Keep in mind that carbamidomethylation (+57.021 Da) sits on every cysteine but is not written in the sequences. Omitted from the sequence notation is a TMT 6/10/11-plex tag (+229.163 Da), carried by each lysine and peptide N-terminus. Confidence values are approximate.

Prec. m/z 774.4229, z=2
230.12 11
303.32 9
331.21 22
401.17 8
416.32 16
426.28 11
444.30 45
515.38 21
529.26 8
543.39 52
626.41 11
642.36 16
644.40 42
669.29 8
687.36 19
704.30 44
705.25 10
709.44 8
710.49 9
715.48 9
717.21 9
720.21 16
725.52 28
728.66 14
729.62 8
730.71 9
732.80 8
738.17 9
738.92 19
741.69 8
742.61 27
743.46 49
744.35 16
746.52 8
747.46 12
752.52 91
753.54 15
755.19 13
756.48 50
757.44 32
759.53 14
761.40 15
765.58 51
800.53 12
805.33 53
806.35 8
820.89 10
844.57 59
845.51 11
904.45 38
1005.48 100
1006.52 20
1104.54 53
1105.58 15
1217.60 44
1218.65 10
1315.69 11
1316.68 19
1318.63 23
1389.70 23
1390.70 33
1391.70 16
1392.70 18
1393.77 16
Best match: TLVTVTPQGSCR [0.99]
Calculated monoisotopic mass: 1546.8340 Da
Precursor error: -1.8 ppm
Explained intensity: 57%
Bonds covered: 6 of 11
Taxon: Mus musculus
Fragment matches:
230.12 11 ?
303.32 9 a1
331.21 22 b1
401.17 8 ?
416.32 16 a2
426.28 11 b2-18
444.30 45 b2
515.38 21 a3
529.26 8 ?
543.39 52 b3
626.41 11 b4-18
642.36 16 ?
644.40 42 b4
669.29 8 ?
687.36 19 ?
704.30 44 y6
705.25 10 y6 iso1
709.44 8 ?
710.49 9 ?
715.48 9 a5
717.21 9 ?
720.21 16 ?
725.52 28 b5-18
728.66 14 ?
729.62 8 ?
730.71 9 ?
732.80 8 ?
738.17 9 ?
738.92 19 ?
741.69 8 ?
742.61 27 ?
743.46 49 b5
744.35 16 b5 iso1
746.52 8 ?
747.46 12 ?
752.52 91 ?
753.54 15 ?
755.19 13 ?
756.48 50 ?
757.44 32 ?
759.53 14 ?
761.40 15 ?
765.58 51 parent-18^2+
800.53 12 ?
805.33 53 y7
806.35 8 y7 iso1
820.89 10 ?
844.57 59 b6
845.51 11 b6 iso1
904.45 38 y8
1005.48 100 y9
1006.52 20 y9 iso1
1104.54 53 y10
1105.58 15 y10 iso1
1217.60 44 y11
1218.65 10 y11 iso1
1315.69 11 ?
1316.68 19 ?
1318.63 23 ?
1389.70 23 ?
1390.70 33 ?
1391.70 16 ?
1392.70 18 ?
1393.77 16 ?

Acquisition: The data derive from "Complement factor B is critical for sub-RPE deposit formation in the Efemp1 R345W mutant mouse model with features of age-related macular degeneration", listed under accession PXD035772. Sample origin: Mus musculus. The study tests whether alternative complement pathway factor B (Cfb) is needed for sub-RPE deposit formation in Efemp1 R345W knock-in mice, a model with features of age-related macular degeneration. Eye proteomes from aged mice of different genotypes were compared by TMT11 multiplexed quantitative proteomics. All runs are fractions of one pooled labelled sample. The enzyme used for digestion was trypsin. Peptides were fragmented with CID and the spectra were recorded on Orbitrap Fusion Lumos. Fragment masses are of low resolution, good to about 0.5 m/z.